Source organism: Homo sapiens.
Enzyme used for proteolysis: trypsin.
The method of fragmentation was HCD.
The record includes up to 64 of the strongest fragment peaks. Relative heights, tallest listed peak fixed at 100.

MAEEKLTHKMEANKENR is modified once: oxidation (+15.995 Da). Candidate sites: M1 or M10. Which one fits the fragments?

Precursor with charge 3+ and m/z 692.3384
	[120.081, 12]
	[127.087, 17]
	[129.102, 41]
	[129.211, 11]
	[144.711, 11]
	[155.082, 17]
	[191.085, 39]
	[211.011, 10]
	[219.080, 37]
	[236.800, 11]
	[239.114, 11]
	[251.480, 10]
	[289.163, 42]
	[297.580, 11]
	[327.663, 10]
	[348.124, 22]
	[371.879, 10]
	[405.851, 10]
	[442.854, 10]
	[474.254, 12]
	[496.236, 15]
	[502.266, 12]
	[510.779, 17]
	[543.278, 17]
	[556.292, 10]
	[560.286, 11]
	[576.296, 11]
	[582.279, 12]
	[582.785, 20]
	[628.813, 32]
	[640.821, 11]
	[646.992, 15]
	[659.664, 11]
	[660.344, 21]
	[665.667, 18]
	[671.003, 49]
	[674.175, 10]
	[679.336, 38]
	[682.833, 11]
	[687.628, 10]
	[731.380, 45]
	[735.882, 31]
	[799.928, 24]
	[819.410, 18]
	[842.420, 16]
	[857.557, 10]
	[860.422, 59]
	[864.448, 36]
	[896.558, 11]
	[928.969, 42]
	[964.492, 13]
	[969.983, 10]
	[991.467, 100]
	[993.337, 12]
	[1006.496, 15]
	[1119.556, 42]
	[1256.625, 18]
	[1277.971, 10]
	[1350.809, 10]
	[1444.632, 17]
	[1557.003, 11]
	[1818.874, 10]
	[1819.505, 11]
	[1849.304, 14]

The site of modification is M1; the peptide is M(ox)AEEKLTHKMEANKENR. It is M1, and not M10, that fits y15++ at 928.969, y8 at 991.467 and y9 at 1119.556.

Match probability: 99%
Assignments: 155.082 [b2-CH4SO], 191.085 [a2], 219.080 [b2], 239.114 [internal-TH], 289.163 [y2], 348.124 [b3], 496.236 [y8++], 560.286 [y9++], 628.813 [y10++], 660.344 [y5], 671.003 [parent-CH4SO+++], 679.336 [y11++], 731.380 [y6], 735.882 [y12++], 799.928 [y13++], 842.420 [y7-H2O], 860.422 [y7], 864.448 [y14++], 928.969 [y15++], 964.492 [y16++], 991.467 [y8], 1119.556 [y9], 1256.625 [y10]